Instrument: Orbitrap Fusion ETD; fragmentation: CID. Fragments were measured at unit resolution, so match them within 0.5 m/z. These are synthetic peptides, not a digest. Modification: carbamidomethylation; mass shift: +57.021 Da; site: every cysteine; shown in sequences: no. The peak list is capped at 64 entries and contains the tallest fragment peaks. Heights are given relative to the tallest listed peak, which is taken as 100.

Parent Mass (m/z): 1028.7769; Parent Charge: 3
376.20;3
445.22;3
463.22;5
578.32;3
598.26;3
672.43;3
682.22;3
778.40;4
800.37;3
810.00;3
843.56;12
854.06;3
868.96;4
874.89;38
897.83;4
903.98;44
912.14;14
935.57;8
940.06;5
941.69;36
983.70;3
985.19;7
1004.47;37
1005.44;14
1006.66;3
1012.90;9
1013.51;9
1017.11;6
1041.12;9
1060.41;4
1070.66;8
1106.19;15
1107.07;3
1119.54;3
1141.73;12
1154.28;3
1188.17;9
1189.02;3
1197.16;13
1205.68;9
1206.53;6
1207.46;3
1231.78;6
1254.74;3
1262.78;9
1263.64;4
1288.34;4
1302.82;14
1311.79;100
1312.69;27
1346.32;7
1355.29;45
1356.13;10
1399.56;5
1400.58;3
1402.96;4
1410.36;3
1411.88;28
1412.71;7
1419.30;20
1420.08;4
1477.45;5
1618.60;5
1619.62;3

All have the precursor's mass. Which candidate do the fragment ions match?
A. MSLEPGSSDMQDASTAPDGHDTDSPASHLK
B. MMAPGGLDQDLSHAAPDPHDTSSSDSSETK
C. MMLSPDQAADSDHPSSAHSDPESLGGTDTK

Answer C: MMLSPDQAADSDHPSSAHSDPESLGGTDTK.

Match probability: 99%
Fragment annotation: 376.20 b3+ | 445.22 b4-H2O+ | 463.22 b4+ | 578.32 y6+ | 672.43 y13++ | 778.40 y8+ | 843.56 y17++ | 874.89 y26+++ | 903.98 y27+++ | 912.14 y18++ | 940.06 b18++ | 941.69 y28+++ | 983.70 b19++ | 1004.47 y10+ | 1005.44 y10+ isotope | 1012.90 y20++ | 1041.12 b20++ | 1060.41 b10+ | 1070.66 y21++ | 1106.19 y22++ | 1119.54 y11+ | 1141.73 y23++ | 1154.28 b22++ | 1205.68 y24++ | 1262.78 y25++ or b12+ | 1311.79 y26++ | 1355.29 y27++ | 1399.56 b13+ | 1400.58 b13+ isotope | 1411.88 y28++ | 1419.30 b28++ | 1477.45 y29++